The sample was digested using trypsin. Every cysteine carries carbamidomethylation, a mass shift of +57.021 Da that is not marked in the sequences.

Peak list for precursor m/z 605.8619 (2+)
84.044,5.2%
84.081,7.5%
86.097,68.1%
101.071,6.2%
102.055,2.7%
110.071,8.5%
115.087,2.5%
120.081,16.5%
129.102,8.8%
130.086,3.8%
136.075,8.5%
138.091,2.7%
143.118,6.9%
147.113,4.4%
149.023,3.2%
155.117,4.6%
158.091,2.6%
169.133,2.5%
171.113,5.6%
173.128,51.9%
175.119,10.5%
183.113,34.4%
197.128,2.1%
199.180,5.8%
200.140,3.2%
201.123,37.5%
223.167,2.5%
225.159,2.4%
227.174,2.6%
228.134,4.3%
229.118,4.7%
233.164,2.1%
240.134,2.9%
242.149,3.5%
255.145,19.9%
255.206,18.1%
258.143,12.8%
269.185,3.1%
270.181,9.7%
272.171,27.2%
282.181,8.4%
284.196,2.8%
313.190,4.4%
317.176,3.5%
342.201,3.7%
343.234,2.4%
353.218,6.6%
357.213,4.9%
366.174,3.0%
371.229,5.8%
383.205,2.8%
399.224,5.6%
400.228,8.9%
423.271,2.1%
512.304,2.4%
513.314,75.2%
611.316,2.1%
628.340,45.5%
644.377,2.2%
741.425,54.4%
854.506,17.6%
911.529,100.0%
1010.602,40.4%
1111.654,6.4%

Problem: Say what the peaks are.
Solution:
| m/z | ion |
|---|---|
| 175.119 | y1 |
| 272.171 | y2 |
| 400.228 | y3 |
| 513.314 | y4 |
| 628.340 | y5 |
| 741.425 | y6 |
| 854.506 | y7 |
| 911.529 | y8 |
| 1010.602 | y9 |
| 1111.654 | y10 |
| 201.123 | b2 |
| 357.213 | b4 |
| 158.091 | y1-NH3 |
| 255.145 | y2-NH3 |
| 383.205 | y3-NH3 |
| 611.316 | y5-NH3 |
| 183.113 | b2-H2O |
| 282.181 | b3-H2O |
| 173.128 | a2 |
| 143.118 | int(GL-CO) |
| 171.113 | int(GL) |
| 199.180 | int(LL-CO) |
| 227.174 | int(LL) |
| 229.118 | int(LD) |
| 240.134 | int(TVG-H2O) |
| 242.149 | int(LQ) |
| 258.143 | int(TVG) |
| 270.181 | int(VGL) |
| 284.196 | int(GLL) |
| 342.201 | int(LLD) |
| 371.229 | int(TVGL) |
| 399.224 | int(GLLD) |
| 84.044 | immonium Q-NH3 |
| 86.097 | immonium L/I |
| 101.071 | immonium Q |

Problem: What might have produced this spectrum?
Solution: VTVGLLDLQPR
Probability correct: 99%

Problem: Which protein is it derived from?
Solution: DUF4139 domain-containing protein (A0A5K4ENJ7), residues 954 to 964 (shared; other genes: 5).

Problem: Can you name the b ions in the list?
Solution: b2 and b4.

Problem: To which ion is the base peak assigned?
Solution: m/z 911.529: y8, the last 8 residues (GLLDLQPR), charge 1+.

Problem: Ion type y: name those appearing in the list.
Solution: y1, y2, y3, y4, y5, y6, y7, y8, y9 and y10.